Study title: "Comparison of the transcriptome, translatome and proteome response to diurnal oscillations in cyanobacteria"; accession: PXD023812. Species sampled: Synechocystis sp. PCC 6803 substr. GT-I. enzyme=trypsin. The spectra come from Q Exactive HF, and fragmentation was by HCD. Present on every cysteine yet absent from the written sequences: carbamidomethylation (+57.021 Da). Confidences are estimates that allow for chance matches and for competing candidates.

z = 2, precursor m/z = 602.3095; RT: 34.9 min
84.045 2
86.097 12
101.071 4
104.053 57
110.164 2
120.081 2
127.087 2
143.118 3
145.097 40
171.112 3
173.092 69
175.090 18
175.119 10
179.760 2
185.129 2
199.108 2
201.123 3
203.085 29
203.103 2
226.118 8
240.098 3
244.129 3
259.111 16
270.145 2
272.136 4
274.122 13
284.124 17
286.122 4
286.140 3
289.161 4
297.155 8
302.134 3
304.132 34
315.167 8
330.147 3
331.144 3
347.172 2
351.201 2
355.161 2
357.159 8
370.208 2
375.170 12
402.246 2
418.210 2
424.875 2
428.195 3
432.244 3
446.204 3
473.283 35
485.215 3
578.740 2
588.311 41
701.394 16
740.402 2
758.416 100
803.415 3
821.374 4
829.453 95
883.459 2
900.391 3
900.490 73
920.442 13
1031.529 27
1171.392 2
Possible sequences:
1. TAMAAGIDAINR - very strong
PTMs: none | Elemental formula: C49H86N16O17S | Calculated mass: 1202.6078 Da | Mass error: -2.7 ppm | Explained intensity: 85% | Bonds covered: 10 of 11 | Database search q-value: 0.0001 | Source protein: Carboxysome shell protein CcmK4 (ccmK4, P73407) | Species: Synechocystis sp.
Peak labels:
84.045 2 unknown
86.097 12 immonium L/I
101.071 4 unknown
104.053 57 immonium M
110.164 2 unknown
120.081 2 unknown
127.087 2 unknown
143.118 3 int GI-CO
145.097 40 a2
171.112 3 int GI
173.092 69 b2
175.090 18 int AM-CO
175.119 10 y1
179.760 2 unknown
185.129 2 int AI
199.108 2 unknown
201.123 3 unknown
203.085 29 int AM
203.103 2 unknown
226.118 8 unknown
240.098 3 unknown
244.129 3 unknown
259.111 16 unknown
270.145 2 unknown
272.136 4 y2-NH3
274.122 13 int AMA
284.124 17 unknown
286.122 4 b3-H2O
286.140 3 int GID
289.161 4 y2
297.155 8 unknown
302.134 3 unknown
304.132 34 b3
315.167 8 unknown
330.147 3 unknown
331.144 3 int MAAG
347.172 2 a4
351.201 2 y6^2+
355.161 2 unknown
357.159 8 b4-H2O
370.208 2 unknown
375.170 12 b4
402.246 2 y3
418.210 2 a5
424.875 2 unknown
428.195 3 b5-H2O
432.244 3 unknown
446.204 3 b5
473.283 35 y4
485.215 3 b6-H2O
578.740 2 unknown
588.311 41 y5
701.394 16 y6
740.402 2 y7-H2O
758.416 100 y7
803.415 3 unknown
821.374 4 unknown
829.453 95 y8
883.459 2 y9-NH3
900.391 3 unknown
900.490 73 y9
920.442 13 unknown
1031.529 27 y10
1171.392 2 unknown